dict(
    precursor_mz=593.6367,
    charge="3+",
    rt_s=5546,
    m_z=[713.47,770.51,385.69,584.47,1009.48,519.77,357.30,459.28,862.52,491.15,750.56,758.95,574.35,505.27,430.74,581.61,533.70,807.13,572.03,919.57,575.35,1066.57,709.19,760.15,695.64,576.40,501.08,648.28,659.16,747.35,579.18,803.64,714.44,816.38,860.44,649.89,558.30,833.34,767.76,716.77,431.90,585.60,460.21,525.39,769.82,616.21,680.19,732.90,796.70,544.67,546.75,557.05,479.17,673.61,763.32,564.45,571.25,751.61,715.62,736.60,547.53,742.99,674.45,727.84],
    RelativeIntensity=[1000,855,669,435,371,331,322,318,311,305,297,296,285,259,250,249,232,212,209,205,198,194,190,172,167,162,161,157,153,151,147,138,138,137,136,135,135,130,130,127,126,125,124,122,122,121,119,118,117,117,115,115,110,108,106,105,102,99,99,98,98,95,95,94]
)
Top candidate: AKEDGFDVFPVAE[+57.0215]AVK, possible or [+57.0215]-AKEDGFDVFPVAEAVK, unlikely or AKEDGFDVFPVAEAVK[+57.0215], unlikely
The peaks do not settle the modification site.
Observed mass: 1777.888 Da
Peak labels for the first candidate: 770.51 y7, 385.69 y7++, 1009.48 b9, 459.28 y8++, 862.52 b8, 574.35 y5, 505.27 b9++, 648.28 b6, 673.61 y6, 763.32 b7

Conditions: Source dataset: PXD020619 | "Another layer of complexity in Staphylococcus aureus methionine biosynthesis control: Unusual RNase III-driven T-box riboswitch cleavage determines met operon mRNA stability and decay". Species of origin: Staphylococcus aureus subsp. aureus str. Newman. The sample: strain: Newman; material: cells; medium: chemically defined medium without methionine; treatment: methionine addition after methionine deprivation; dose: 10 mM methionine; time: 60 min after methionine addition; method: Orbitrap Elite, label-free. Cleaved with trypsin. Fragmentation = CID. The fragment scans are low resolution (about ±0.5 m/z).